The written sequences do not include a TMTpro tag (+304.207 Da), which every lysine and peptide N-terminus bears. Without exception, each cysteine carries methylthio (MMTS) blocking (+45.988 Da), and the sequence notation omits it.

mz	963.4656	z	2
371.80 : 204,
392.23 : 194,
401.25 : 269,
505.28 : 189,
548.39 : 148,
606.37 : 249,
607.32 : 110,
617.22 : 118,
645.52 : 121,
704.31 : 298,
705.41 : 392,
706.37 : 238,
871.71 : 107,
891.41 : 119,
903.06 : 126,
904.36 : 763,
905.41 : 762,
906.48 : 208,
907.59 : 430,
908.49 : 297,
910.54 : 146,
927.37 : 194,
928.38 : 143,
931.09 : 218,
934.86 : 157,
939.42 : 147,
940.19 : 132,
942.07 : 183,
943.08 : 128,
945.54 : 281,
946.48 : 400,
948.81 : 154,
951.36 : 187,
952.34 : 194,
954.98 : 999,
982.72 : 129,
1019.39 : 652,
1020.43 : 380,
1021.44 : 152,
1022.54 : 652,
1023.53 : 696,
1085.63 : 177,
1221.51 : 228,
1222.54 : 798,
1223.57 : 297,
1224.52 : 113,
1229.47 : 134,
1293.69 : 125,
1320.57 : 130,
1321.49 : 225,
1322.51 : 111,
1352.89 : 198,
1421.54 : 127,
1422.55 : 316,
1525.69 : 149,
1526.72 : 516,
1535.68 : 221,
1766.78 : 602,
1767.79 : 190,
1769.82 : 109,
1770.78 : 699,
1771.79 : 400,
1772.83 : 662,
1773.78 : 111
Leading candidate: SLTVSDDAESSEPER
Confidence in the match: 99%
Error: -1.0 ppm | Backbone bonds with an ion: 9 of 14 | Residues the ladder does not order: S5-D6, A8-E9, S11-E12, P13-R15
Fragment annotation:
371.80 : 204 none,
392.23 : 194 b1+,
401.25 : 269 y3+,
505.28 : 189 b2+,
548.39 : 148 none,
606.37 : 249 b3+,
607.32 : 110 b3+ M+1,
617.22 : 118 y5+,
645.52 : 121 none,
704.31 : 298 y6+,
705.41 : 392 b4+,
706.37 : 238 none,
871.71 : 107 none,
891.41 : 119 none,
903.06 : 126 none,
904.36 : 763 y8+,
905.41 : 762 none,
906.48 : 208 none,
907.59 : 430 b6+,
908.49 : 297 b6+ M+1,
910.54 : 146 none,
927.37 : 194 none,
928.38 : 143 none,
931.09 : 218 none,
934.86 : 157 none,
939.42 : 147 none,
940.19 : 132 none,
942.07 : 183 none,
943.08 : 128 none,
945.54 : 281 none,
946.48 : 400 none,
948.81 : 154 none,
951.36 : 187 none,
952.34 : 194 none,
954.98 : 999 none,
982.72 : 129 none,
1019.39 : 652 y9+,
1020.43 : 380 y9+ M+1,
1021.44 : 152 none,
1022.54 : 652 b7+,
1023.53 : 696 none,
1085.63 : 177 none,
1221.51 : 228 y11+,
1222.54 : 798 b9+,
1223.57 : 297 b9+ M+1,
1224.52 : 113 none,
1229.47 : 134 none,
1293.69 : 125 none,
1320.57 : 130 y12+,
1321.49 : 225 none,
1322.51 : 111 none,
1352.89 : 198 none,
1421.54 : 127 y13+,
1422.55 : 316 none,
1525.69 : 149 b12+,
1526.72 : 516 none,
1535.68 : 221 none,
1766.78 : 602 none,
1767.79 : 190 none,
1769.82 : 109 none,
1770.78 : 699 none,
1771.79 : 400 none,
1772.83 : 662 none,
1773.78 : 111 none

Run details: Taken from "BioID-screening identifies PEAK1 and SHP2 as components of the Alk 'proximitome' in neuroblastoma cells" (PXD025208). The sample analysed here came from Homo sapiens. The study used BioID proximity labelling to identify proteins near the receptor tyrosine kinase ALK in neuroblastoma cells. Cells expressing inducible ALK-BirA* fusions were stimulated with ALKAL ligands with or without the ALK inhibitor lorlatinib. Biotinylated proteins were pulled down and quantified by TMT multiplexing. Experimental condition: strain: neuroblastoma cell line expressing inducible ALK-BirA*; material: cells; extract: streptavidin pull-down of biotinylated proteins. The proteins were cleaved with trypsin. MS instrument: Orbitrap Fusion Lumos | fragmentation: CID. Fragments were measured at unit resolution, so match them within 0.5 m/z.